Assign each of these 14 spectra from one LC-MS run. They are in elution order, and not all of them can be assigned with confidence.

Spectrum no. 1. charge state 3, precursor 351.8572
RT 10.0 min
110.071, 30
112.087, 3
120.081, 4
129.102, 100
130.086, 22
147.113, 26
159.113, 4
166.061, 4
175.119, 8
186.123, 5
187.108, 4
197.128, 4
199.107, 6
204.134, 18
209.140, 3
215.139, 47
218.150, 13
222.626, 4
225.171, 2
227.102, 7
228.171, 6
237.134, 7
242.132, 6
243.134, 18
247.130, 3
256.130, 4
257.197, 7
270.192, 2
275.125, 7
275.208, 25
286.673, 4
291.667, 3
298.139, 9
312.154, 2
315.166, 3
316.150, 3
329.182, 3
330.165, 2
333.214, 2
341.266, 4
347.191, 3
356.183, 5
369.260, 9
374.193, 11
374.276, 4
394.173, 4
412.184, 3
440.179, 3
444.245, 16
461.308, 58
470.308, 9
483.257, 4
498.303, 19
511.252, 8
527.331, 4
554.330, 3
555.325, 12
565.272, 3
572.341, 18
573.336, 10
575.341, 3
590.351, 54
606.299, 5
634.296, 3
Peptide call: VHHHVPEAK, near certain, 99%
Modified residues: none; Calculated mass: 1052.5516 Da; Precursor error: -1.7 ppm; Matched intensity: 39%
Fragment ions: H immonium 110.071, y1-H2O 129.102, y1-NH3 130.086, y1 147.113, a2 209.140, y2 218.150, y4 2+ 222.626, b2 237.134, b4 2+ 256.130, internal-PEA 298.139, y3-H2O 329.182, y3-NH3 330.165, y3 347.191, b3-H2O 356.183, b3 374.193, internal-HHH 412.184, y4 444.245, a4 483.257, b4 511.252

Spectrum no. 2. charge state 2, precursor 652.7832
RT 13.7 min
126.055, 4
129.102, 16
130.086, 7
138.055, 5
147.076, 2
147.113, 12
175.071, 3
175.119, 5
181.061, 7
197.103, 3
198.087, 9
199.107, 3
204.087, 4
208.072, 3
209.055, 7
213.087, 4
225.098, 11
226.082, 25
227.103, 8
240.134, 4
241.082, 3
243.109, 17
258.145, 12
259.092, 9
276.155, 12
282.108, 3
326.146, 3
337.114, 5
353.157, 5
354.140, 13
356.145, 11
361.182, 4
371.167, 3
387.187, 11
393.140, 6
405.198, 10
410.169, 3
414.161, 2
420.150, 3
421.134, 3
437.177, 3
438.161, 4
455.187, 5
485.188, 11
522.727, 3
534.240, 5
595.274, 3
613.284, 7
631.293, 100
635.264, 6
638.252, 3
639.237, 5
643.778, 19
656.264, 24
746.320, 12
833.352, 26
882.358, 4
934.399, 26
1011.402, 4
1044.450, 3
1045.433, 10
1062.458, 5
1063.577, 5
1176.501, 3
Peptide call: QNQTSDPEEEK, near certain, 99%
Modified residues: none; Calculated mass: 1303.5528 Da; Precursor error: -0.7 ppm; Matched intensity: 80%
Fragment ions: y1-H2O 129.102, y1-NH3 130.086, y1 147.113, internal-PE-CO 199.107, internal-DP 213.087, b2-H2O 225.098, b2-NH3 226.082, internal-PE 227.103, internal-EE-H2O 241.082, b2 243.109, y2-H2O 258.145, internal-EE 259.092, y2 276.155, b3-H2O 353.157, b3-NH3 354.140, internal-PEE 356.145, b3 371.167, y3-H2O 387.187, y3 405.198, b4-NH3 455.187, internal-PEEE 485.188, y9-H2O 2+ 522.727, y4 534.240, y5-H2O 613.284, y5 631.293, precursor-H2O 2+ 643.778, b6-H2O 656.264, y6 746.320, y7 833.352, b8-H2O 882.358, y8 934.399, b9-H2O 1011.402, y9-H2O 1044.450, y9-NH3 1045.433, y9 1062.458, y10 1176.501

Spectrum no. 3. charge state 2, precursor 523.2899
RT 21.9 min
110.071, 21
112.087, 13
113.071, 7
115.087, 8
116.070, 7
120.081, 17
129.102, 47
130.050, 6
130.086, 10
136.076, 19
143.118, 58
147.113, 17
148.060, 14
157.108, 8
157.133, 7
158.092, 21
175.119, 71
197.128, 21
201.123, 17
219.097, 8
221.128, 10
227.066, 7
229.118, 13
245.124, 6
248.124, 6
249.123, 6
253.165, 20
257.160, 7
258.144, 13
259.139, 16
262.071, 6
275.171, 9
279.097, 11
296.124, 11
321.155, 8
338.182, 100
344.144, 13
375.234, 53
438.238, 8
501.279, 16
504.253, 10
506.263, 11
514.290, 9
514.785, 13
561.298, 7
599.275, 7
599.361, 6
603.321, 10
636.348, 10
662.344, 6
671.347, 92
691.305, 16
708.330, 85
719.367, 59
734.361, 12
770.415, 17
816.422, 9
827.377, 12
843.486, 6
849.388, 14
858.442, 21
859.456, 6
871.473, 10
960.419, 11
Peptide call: (cam)-LRGTADVTR, very likely, 85%
Modified residues: carbamidomethylation on the N-terminus; Calculated mass: 1044.5676 Da; Precursor error: -2.3 ppm; Matched intensity: 38%
Fragment ions: R-NH3 immonium 112.087, a1 143.118, y1-H2O 157.108, y1-NH3 158.092, y1 175.119, y2-NH3 259.139, y3 375.234, y8 2+ 438.238, precursor-H2O 2+ 514.290, y5 561.298, y6 662.344, b6 671.347, y7 719.367, b7 770.415, y8-NH3 858.442

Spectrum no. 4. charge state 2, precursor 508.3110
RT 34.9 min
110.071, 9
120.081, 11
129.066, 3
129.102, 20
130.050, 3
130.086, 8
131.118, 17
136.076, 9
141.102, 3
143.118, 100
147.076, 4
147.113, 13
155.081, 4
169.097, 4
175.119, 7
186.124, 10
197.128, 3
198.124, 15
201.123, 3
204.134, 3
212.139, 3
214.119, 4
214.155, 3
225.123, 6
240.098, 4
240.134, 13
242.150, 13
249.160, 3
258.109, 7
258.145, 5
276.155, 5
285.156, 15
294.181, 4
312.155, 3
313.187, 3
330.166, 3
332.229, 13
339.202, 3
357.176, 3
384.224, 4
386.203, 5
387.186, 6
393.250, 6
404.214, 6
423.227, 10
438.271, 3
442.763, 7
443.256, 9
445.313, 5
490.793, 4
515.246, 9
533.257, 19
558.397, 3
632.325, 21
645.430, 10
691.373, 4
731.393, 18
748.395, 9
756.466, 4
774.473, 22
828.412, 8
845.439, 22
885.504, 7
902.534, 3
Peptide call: LQESLIK(cam)K, likely, 75%
Fragment ions: y1-H2O 129.102, y1-NH3 130.086, y1 147.113, a2 214.155, b2-NH3 225.123, b2 242.150, internal-ESL-H2O 312.155, internal-ESL 330.166, y2 332.229, y7-H2O 2+ 442.763, y7-NH3 2+ 443.256, y3 445.313, y4 558.397, y5 645.430, y6-H2O 756.466, y6 774.473, y7-NH3 885.504, y7 902.534

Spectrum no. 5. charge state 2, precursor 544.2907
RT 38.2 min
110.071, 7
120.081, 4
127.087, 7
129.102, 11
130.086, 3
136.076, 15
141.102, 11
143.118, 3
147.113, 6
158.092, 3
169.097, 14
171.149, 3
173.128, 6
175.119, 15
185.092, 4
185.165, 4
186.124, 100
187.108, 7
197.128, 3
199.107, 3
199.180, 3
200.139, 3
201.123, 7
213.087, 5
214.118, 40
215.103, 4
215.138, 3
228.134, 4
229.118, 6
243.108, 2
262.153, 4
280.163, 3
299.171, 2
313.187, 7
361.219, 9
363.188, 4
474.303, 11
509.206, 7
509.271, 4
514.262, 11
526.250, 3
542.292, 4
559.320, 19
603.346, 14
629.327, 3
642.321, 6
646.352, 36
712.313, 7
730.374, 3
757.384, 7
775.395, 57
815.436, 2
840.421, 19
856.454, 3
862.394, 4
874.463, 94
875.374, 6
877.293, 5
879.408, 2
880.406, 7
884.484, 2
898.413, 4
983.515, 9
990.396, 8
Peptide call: NVVESPTSVR, near certain, 99%
Modified residues: none; Calculated mass: 1086.5669 Da; Precursor error: -0.1 ppm; Matched intensity: 64%
Fragment ions: y1-NH3 158.092, internal-SV-H2O 169.097, y1 175.119, internal-SP 185.092, a2 186.124, internal-SV 187.108, internal-PT 199.107, internal-VE-CO 201.123, b2 214.118, internal-VE 229.118, y5 2+ 280.163, b3 313.187, y3 361.219, y5-NH3 542.292, y5 559.320, y6-NH3 629.327, y6 646.352, y7-H2O 757.384, y7 775.395, y8-H2O 856.454, y8 874.463

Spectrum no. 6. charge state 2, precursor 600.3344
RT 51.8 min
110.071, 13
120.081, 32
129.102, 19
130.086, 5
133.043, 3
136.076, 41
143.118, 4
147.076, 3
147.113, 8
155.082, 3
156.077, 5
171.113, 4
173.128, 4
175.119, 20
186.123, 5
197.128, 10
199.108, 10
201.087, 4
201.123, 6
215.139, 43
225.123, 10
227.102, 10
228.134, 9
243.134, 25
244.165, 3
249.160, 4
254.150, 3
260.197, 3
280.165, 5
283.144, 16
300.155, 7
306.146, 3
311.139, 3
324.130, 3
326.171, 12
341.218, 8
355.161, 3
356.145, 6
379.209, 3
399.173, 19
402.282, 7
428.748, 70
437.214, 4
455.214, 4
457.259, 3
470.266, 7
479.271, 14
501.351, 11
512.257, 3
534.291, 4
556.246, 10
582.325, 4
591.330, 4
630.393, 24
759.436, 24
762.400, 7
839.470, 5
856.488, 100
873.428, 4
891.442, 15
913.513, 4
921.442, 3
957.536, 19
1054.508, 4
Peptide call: ELTPEEVVKR, near certain, 99%
Modified residues: none; Calculated mass: 1198.6558 Da; Precursor error: -1.3 ppm; Matched intensity: 57%
Fragment ions: internal-TP-CO 171.113, y1 175.119, internal-TP 199.108, a2 215.139, b2-H2O 225.123, internal-PE 227.102, b2 243.134, b3-H2O 326.171, internal-PEE 356.145, y3 402.282, y7 2+ 428.748, internal-PEEV 455.214, y8-H2O 2+ 470.266, y8 2+ 479.271, y4 501.351, precursor-H2O 2+ 591.330, y5 630.393, y6 759.436, y7-NH3 839.470, y7 856.488, y8 957.536

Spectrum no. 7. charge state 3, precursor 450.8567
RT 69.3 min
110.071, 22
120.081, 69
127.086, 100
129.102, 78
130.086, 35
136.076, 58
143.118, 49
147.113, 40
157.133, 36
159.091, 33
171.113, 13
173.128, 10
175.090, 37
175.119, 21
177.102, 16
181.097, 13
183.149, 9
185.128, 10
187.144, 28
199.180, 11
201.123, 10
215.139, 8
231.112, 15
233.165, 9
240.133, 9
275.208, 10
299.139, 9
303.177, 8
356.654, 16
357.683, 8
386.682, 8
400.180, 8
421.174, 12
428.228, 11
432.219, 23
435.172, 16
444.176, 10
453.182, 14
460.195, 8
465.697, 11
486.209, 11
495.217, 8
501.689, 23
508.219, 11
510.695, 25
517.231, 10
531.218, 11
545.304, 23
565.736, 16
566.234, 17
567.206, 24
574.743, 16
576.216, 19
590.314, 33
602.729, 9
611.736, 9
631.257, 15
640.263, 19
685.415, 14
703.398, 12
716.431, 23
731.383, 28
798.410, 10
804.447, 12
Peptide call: AMDTLGIEYGDK plus a calcium ion in place of two protons (+37.947 Da), site not determined, toss-up, 40%
Fragment ions: y1-H2O 129.102, y1-NH3 130.086, Y immonium 136.076, y1 147.113, a2 175.090, y9-H2O 2+ 508.219, y9 2+ 517.231, y10-H2O 2+ 565.736, y10-NH3 2+ 566.234, y10 2+ 574.743, y11-H2O 2+ 631.257, y11 2+ 640.263

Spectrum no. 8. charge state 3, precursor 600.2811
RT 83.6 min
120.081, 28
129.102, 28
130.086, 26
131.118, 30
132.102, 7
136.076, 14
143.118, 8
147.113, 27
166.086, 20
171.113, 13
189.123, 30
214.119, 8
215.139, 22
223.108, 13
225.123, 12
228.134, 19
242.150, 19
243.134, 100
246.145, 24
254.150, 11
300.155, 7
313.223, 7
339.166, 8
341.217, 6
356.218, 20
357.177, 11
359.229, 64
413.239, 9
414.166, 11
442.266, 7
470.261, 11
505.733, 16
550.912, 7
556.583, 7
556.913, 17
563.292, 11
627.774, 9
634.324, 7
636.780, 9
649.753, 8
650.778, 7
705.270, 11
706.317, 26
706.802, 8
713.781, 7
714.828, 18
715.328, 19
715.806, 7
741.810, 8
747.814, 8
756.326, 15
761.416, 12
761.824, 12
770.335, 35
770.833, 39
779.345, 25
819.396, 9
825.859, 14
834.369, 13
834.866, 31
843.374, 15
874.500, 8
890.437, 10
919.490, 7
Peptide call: IQEGVFDINNEANGIK, carrying a calcium ion in place of two protons (+37.947 Da) at an undetermined site, toss-up, 40%
Fragment ions: F immonium 120.081, y1-H2O 129.102, y1-NH3 130.086, y1 147.113, b2-NH3 225.123, b2 242.150, y11-H2O 2+ 627.774, y11 2+ 636.780, y13-NH3 2+ 706.317, y13 2+ 714.828, y13 2+ M+1 715.328, y14-H2O 2+ 770.335, y14-NH3 2+ 770.833, y14 2+ 779.345, y15-H2O 2+ 834.369, y15-NH3 2+ 834.866, y15 2+ 843.374

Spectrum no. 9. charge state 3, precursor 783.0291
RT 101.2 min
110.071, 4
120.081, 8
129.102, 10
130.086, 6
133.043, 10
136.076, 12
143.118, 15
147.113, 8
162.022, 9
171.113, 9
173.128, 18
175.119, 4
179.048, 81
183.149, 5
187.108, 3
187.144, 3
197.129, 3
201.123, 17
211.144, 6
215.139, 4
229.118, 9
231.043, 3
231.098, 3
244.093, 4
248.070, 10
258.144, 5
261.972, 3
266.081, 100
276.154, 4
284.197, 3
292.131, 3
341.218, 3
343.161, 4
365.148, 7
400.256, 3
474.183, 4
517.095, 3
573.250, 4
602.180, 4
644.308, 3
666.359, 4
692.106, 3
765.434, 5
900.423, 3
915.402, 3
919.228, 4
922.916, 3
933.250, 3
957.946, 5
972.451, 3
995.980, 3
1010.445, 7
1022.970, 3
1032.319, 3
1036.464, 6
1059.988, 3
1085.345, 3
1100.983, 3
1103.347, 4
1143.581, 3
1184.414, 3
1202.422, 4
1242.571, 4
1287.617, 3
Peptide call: no confident match

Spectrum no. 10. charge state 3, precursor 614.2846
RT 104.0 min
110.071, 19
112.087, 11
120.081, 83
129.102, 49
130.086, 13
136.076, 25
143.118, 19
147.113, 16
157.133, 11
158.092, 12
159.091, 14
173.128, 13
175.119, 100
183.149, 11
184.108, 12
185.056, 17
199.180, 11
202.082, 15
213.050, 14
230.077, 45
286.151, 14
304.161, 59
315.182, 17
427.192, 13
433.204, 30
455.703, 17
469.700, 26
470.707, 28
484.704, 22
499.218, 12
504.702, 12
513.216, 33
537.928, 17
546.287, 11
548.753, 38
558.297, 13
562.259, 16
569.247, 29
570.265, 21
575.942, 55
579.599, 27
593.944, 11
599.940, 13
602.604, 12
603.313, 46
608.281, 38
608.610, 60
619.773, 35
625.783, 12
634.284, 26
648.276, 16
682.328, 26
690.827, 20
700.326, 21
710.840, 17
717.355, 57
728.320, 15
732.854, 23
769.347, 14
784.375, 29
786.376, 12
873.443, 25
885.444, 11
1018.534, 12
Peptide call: DNFTLIPEGVNGIEER plus a calcium ion in place of two protons (+37.947 Da), site not determined, very likely, 90%
Fragment ions: R-NH3 immonium 112.087, F immonium 120.081, y1-NH3 158.092, y1 175.119, a2 202.082, b2-NH3 213.050, b2 230.077, y2-H2O 286.151, y2 304.161, y3 433.204, y14 3+ 537.928, y4 546.287, y10 2+ 569.247, y15 3+ 575.942, y5 603.313, precursor-H2O 3+ 608.281, precursor-NH3 3+ 608.610, y11 2+ 625.783, y12 2+ 682.328, y6-NH3 700.326, y6 717.355, y13 2+ 732.854, y8 873.443

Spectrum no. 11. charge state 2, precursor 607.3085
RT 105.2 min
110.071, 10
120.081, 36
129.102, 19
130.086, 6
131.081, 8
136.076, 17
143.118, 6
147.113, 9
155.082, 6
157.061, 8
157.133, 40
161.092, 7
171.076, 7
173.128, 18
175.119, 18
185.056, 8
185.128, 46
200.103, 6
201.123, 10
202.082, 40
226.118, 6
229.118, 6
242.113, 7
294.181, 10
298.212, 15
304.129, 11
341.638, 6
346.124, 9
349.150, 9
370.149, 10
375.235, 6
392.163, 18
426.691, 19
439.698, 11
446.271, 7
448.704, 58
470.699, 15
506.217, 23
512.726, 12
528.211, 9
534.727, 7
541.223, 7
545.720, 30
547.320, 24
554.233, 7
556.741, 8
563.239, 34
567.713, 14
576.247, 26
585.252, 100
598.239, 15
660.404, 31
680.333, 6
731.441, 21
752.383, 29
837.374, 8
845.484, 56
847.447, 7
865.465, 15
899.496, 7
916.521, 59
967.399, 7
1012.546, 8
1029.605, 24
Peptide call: SNFLTEDLFK, likely, 80%
Fragment ions: F immonium 120.081, y1-H2O 129.102, y1-NH3 130.086, y1 147.113, b2-NH3 185.056, b2 202.082, y2 294.181, b3 349.150, y6 752.383, y7 865.465

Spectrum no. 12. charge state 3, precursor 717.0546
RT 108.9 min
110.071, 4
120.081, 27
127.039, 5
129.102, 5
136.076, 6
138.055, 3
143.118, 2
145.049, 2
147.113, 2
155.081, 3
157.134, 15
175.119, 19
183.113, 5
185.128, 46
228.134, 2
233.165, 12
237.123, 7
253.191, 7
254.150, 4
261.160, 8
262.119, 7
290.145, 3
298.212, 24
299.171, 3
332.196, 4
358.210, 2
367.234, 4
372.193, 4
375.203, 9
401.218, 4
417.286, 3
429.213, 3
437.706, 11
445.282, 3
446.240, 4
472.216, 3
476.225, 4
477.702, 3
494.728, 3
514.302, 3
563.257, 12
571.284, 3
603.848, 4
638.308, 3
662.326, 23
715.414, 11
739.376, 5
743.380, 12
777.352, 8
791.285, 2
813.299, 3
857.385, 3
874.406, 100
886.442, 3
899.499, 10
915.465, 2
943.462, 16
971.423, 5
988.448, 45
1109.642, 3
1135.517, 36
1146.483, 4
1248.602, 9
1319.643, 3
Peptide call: AREDVPAFGPPLPSPPVFQK, very likely, 95%
Modified residues: none; Calculated mass: 2148.1368 Da; Precursor error: +2.4 ppm; Matched intensity: 17%
Fragment ions: F immonium 120.081, y1-H2O 129.102, y1 147.113, y4 2+ 261.160, y6 2+ 358.210, b4 472.216, b5 571.284, y11 2+ 603.848, y6 715.414, b7 739.376, b8 886.442, y8 899.499, a9 915.465, b9 943.462, y10 1109.642

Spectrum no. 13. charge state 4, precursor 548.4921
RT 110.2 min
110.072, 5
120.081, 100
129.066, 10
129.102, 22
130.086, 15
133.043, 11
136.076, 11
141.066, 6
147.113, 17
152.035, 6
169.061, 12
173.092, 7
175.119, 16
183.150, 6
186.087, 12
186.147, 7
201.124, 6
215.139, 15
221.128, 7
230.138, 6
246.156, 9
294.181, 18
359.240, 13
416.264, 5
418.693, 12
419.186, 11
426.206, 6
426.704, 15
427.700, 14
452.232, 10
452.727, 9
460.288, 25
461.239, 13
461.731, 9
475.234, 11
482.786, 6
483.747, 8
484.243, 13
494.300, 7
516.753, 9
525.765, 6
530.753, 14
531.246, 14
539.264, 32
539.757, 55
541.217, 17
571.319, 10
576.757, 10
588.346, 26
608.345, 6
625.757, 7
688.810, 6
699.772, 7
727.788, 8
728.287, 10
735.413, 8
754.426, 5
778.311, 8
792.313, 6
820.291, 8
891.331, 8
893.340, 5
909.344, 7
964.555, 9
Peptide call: GQC(cam)DLELINVC(cam)NENSLFK, carrying a calcium ion in place of two protons (+37.947 Da) at an undetermined site, toss-up, 40%
Fragment ions: F immonium 120.081, y1-H2O 129.102, y1-NH3 130.086, C(cam) immonium 133.043, y1 147.113, b2-NH3 169.061, b2 186.087, y2 294.181, y4 494.300, y5 608.345

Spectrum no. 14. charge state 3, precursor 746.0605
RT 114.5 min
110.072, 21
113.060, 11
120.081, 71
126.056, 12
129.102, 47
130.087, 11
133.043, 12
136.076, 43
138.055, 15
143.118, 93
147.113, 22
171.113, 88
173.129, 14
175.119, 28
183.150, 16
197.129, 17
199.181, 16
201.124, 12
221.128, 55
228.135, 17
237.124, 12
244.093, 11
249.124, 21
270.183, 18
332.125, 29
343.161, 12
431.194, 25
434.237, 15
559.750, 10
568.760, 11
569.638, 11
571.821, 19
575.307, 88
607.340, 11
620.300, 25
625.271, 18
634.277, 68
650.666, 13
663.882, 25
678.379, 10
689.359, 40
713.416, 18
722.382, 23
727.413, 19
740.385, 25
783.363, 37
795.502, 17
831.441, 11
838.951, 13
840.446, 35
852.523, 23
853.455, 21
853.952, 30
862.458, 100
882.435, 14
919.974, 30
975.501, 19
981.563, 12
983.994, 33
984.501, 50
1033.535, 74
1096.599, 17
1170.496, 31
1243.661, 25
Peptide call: AVVQDPALKPLALVYGEATSR, carrying a calcium ion in place of two protons (+37.947 Da) at an undetermined site, toss-up, 40%
Fragment ions: Y immonium 136.076, a2 143.118, b2 171.113, y1 175.119, b3 270.183, y4 434.237, y6 620.300, y19 3+ 689.359, y20 3+ 722.382, b14 2+ 727.413, precursor-NH3 3+ 740.385, y7 783.363, y8 882.435, y17 2+ 919.974, y18-NH3 2+ 975.501, y18 2+ 983.994, y18 2+ M+1 984.501, y19 2+ 1033.535

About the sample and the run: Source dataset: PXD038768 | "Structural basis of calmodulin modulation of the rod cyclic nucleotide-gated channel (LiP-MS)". Source organism: Bos taurus. Recorded for this sample: material: rod outer segment membranes. Proteins were subjected to digestion with trypsin. The instrument was Orbitrap Exploris 480, and the fragmentation method was HCD.